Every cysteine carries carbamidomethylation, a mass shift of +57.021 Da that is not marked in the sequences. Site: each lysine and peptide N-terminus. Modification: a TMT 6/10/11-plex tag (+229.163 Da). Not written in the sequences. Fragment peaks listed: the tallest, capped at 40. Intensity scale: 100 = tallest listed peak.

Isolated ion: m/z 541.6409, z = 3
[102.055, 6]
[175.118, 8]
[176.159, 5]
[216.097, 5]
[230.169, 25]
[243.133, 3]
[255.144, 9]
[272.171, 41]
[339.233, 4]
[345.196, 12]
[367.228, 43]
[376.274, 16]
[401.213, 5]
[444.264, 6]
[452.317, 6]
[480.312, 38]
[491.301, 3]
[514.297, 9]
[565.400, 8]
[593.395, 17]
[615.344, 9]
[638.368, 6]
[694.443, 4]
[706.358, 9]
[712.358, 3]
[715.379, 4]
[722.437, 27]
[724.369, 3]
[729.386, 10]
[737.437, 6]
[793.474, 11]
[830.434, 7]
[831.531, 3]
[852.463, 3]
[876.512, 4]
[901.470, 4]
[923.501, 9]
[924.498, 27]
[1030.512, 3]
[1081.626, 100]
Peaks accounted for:
m/z 175.118: y1
m/z 272.171: y2
m/z 401.213: y3
m/z 514.297: y4
m/z 615.344: y5
m/z 729.386: y6
m/z 830.434: y7
m/z 901.470: y8
m/z 1030.512: y9
m/z 367.228: b1
m/z 480.312: b2
m/z 593.395: b3
m/z 722.437: b4
m/z 793.474: b5
m/z 255.144: y2-NH3
m/z 712.358: y6-NH3
m/z 876.512: b6-H2O
m/z 339.233: a1
m/z 452.317: a2
m/z 565.400: a3
m/z 694.443: a4
m/z 216.097: int. TN
m/z 243.133: int. LE
m/z 102.055: imm. E
m/z 230.169: tag ion
Leading candidate: HILEATNTLEPR [0.99]
Modifications: only the fixed ones
Theoretical neutral mass: 1621.8991 Da
Error: +1.1 ppm
From protein: Pre-mRNA-splicing factor 38 (NEMVEDRAFT_v1g41962, A7SXQ7)
Protein's organism: Nematostella vectensis
Observed mass: 1621.901 Da
Residues whose order the peaks leave open: none

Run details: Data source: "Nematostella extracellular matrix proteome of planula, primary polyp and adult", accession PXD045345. This sample is of Nematostella vectensis origin. Sample conditions: material: decellularized mesoglea (extracellular matrix). Digestion of the proteins employed trypsin. Instrument | Q Exactive.